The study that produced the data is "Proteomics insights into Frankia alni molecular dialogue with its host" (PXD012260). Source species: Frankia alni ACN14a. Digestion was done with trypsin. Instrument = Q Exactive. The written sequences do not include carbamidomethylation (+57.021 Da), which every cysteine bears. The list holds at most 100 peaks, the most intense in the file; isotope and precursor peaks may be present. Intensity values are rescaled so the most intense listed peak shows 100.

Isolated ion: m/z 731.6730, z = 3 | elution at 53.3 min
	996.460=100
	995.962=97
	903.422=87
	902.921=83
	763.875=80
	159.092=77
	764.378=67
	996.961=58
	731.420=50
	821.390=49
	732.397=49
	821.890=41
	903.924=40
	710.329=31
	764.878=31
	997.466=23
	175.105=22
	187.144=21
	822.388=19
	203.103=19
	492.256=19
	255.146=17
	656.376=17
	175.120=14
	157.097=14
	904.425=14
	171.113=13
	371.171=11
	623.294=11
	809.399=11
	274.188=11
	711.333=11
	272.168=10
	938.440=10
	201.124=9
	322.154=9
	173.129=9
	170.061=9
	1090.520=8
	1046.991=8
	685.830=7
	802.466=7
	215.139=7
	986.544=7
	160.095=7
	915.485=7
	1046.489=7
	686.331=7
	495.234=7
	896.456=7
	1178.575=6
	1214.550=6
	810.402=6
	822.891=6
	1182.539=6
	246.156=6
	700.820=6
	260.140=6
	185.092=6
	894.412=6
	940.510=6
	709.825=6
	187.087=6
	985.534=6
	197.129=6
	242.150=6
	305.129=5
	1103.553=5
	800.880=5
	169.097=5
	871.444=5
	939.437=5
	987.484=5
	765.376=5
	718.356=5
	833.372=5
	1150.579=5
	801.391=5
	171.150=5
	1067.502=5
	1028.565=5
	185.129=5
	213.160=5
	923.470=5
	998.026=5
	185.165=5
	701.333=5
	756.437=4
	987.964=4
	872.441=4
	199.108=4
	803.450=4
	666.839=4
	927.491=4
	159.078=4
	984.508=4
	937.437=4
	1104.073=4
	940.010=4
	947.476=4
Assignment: TTWYDGVRFEEVSMGYPR
Certainty: secure
Elemental formula: C99H141N25O30S
Error: -1.1 ppm
Explained intensity: 71%
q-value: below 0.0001
Precursor neutral mass: 2191.997 Da
Residues whose order the peaks leave open: G6-V7, F9-E10, G15-Y16
Assigned peaks:
m/z 157.097: int. GV
m/z 159.092: Imm-W
m/z 160.095: Imm-W M+1
m/z 175.105: a2
m/z 175.120: y1
m/z 185.092: b2-H2O
m/z 203.103: b2
m/z 255.146: y2-NH3
m/z 272.168: y2
m/z 371.171: b3-H2O
m/z 492.256: y4
m/z 623.294: y5
m/z 685.830: y11++
m/z 686.331: y11++ M+1
m/z 710.329: y6
m/z 711.333: y6 M+1
m/z 763.875: y13++
m/z 764.378: y13++ M+1
m/z 764.878: y13++ M+2
m/z 765.376: y13++ M+3
m/z 809.399: y7
m/z 810.402: y7 M+1
m/z 821.390: y14++
m/z 821.890: y14++ M+1
m/z 822.388: y14++ M+2
m/z 822.891: y14++ M+3
m/z 894.412: y15-NH3++
m/z 902.921: y15++
m/z 903.422: y15++ M+1
m/z 903.924: y15++ M+2
m/z 904.425: y15++ M+3
m/z 938.440: y8
m/z 939.437: y8 M+1
m/z 995.962: y16++
m/z 996.460: y16++ M+1
m/z 996.961: y16++ M+2
m/z 997.466: y16++ M+3
m/z 1046.489: y17++
m/z 1046.991: y17++ M+1
m/z 1214.550: y10